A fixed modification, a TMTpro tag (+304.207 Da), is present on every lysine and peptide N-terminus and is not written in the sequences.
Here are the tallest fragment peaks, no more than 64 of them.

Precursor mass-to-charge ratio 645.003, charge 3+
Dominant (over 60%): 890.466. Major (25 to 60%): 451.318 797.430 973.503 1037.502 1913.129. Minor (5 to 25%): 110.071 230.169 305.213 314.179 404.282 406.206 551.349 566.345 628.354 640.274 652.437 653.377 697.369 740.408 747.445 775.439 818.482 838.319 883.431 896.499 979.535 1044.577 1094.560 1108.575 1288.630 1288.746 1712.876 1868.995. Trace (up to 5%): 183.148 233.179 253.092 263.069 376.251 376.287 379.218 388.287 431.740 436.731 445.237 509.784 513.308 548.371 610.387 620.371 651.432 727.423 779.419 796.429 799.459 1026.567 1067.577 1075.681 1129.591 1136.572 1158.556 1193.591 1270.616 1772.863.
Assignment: VFSHN(+0.98)M(+15.99)VGSSDK (99%)
Molecular formula: C71[13C]14H135N17[15N]4O27S
Intensity explained: 69%
Bond coverage: 10 of 11
Protein's organism: Mus musculus
Neutral mass: 1931.987 Da
Order not shown by the fragments: S3-H4
Peak annotations: {"110.071": "H immonium", "253.092": "internal HN(+0.98)", "263.069": "internal N(+0.98)M(+15.99)", "305.213": "whole tag", "376.287": "a1", "379.218": "b4-18^2", "404.282": "b1", "436.731": "b5-18^2", "451.318": "y1", "551.349": "b2", "566.345": "y2", "610.387": "a3", "620.371": "b3-18", "653.377": "y3", "740.408": "y4", "747.445": "a4", "775.439": "b4", "779.419": "y5-18", "797.430": "y5", "890.466": "b5", "896.499": "y6", "973.503": "b6-64", "979.535": "y7-64", "1037.502": "b6", "1094.560": "y8-64", "1108.575": "a7", "1129.591": "b8-64", "1136.572": "b7", "1158.556": "y8", "1193.591": "b8"}

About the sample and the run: The material is from Mus musculus. Experimental condition: strain: C57BL/6J; genotype: wild type; mixed in run: ages 6, 15, 24 and 30 months. Proteins were proteolysed with trypsin. The data come from Orbitrap Fusion Lumos.